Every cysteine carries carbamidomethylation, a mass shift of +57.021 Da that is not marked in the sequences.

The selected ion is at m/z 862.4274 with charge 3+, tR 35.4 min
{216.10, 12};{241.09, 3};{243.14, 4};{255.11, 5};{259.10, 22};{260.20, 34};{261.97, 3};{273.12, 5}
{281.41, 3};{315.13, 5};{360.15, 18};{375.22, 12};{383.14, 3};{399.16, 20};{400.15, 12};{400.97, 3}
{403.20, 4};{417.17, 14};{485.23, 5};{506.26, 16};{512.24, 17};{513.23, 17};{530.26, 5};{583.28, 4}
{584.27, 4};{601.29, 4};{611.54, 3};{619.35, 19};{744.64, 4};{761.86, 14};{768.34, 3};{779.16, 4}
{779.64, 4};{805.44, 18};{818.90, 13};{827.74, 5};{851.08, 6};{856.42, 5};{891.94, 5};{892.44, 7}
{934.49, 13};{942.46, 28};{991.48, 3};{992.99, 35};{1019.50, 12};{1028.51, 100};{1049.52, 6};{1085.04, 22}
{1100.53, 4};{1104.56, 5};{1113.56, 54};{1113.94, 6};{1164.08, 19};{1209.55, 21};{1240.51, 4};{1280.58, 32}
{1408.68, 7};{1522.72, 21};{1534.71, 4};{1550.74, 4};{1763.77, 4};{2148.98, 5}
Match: SGNTGIATTFINKACDESVLMDLK 99%
Mods: only the fixed ones
Molecular formula: C109H181N29O39S2
Calculated monoisotopic mass: 2584.2513 Da
Intensity explained: 87%
Backbone bonds with an ion: 18 of 23
Protein: Probable ATP-dependent RNA helicase DDX41 (DDX41, Q9UJV9)
Position in protein: 526-549
Order not fixed by the main ion series: S1-N3, F10-I11, S18-V19, L23-K24
Marked peaks:
int NT	216.10
b3-H2O+	241.09
int NK	243.14
int GNT-H2O	255.11
b3+	259.10
y2+	260.20
int GNT	273.12
b4+	360.15
y3+	375.22
b5-H2O+	399.16
b5-NH3+	400.15
b5+	417.17
y4+	506.26
b6-H2O+	512.24
b6-NH3+	513.23
b6+	530.26
b7-H2O+	583.28
b7-NH3+	584.27
b7+	601.29
y5+	619.35
y13++	761.86
y7+	805.44
parent-H2O+++	856.42
y15++	891.94
y15++ isotope	892.44
y8+	934.49
y16++	942.46
y17++	992.99
y18-H2O++	1019.50
y18++	1028.51
y9+	1049.52
y19++	1085.04
y20-H2O++	1104.56
y20++	1113.56
y21++	1164.08
y10+	1209.55
y11+	1280.58
y12+	1408.68
y13+	1522.72

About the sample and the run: The sample originates from Homo sapiens. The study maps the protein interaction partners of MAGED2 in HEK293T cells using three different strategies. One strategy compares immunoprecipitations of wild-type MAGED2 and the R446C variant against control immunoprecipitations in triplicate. Sample details: strain: HEK293T; material: cells. Enzymatic digestion was performed using trypsin. The fragmentation method was HCD.